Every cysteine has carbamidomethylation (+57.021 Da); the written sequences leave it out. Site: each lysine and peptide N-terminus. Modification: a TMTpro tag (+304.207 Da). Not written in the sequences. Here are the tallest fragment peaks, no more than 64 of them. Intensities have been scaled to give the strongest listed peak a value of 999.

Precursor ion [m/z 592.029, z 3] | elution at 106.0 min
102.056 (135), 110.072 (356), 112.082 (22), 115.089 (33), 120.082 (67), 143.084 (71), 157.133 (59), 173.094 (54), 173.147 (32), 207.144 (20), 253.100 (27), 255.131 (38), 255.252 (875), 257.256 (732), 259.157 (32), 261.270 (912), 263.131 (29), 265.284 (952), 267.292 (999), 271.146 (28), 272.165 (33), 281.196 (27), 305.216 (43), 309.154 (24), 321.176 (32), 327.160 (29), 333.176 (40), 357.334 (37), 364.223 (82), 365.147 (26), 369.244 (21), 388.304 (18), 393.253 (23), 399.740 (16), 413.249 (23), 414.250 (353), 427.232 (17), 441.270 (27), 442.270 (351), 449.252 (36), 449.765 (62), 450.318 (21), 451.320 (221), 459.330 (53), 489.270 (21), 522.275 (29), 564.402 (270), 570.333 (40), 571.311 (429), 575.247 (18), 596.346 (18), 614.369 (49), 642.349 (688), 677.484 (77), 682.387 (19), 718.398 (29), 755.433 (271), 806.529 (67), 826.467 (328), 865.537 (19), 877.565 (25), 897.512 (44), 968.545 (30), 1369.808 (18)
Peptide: HEALAAAELLK
Chance of being right: 99%
Competing matches: n/a
Mods: only the fixed ones
Molecular formula: C68[13C]14H138N16[15N]4O22
Share of listed intensity explained: 35%
Cleavages seen: 10 of 10
Protein match: Transketolase (Tkt, G3GUU5)
Protein positions: 513-523
Taxon: Cricetulus griseus
Cleavage: one end was not made by the enzyme
Ion assignments:
  102.056 immonium E
  110.072 immonium H
  442.270 b1
  449.252 b6++
  451.320 y1
  564.402 y2
  571.311 b2
  642.349 b3
  677.484 y3
  755.433 b4
  806.529 y4
  826.467 b5
  877.565 y5
  897.512 b6
  968.545 b7

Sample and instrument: The sample derives from Cricetulus griseus. The sample: run type: fraction series; strain: CHO-K1 GS; material: cells; extract: tryptic peptides, high pH reversed-phase fraction; fraction: fraction 3. The digestion used trypsin. Instrument used: timsTOF Pro.